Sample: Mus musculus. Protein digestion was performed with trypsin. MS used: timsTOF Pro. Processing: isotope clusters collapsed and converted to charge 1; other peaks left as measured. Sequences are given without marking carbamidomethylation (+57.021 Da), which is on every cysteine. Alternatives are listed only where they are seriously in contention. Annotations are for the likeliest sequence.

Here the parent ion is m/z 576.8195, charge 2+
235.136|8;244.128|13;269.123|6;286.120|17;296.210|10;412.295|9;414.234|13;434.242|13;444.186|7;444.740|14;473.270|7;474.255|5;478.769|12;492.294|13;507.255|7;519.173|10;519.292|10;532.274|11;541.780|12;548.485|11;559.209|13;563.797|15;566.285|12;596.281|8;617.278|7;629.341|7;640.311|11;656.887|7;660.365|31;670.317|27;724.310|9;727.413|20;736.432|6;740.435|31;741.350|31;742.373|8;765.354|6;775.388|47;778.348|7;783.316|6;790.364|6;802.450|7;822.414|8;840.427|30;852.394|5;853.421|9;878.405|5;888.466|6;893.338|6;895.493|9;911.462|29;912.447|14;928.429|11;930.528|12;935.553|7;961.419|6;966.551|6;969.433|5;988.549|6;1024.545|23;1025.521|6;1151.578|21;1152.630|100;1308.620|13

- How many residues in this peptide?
  Residue count: 10.

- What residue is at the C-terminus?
  Lysine, written K.

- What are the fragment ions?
  412.30 = b4, 507.26 = y4, 670.32 = y5, 741.35 = y6, 822.41 = y7-H2O, 840.43 = y7, 911.46 = y8, 1024.55 = y9

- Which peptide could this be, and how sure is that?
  {"KLAVAYSCLK": 0.99}

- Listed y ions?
  y4, y5, y6, y7, y8 and y9.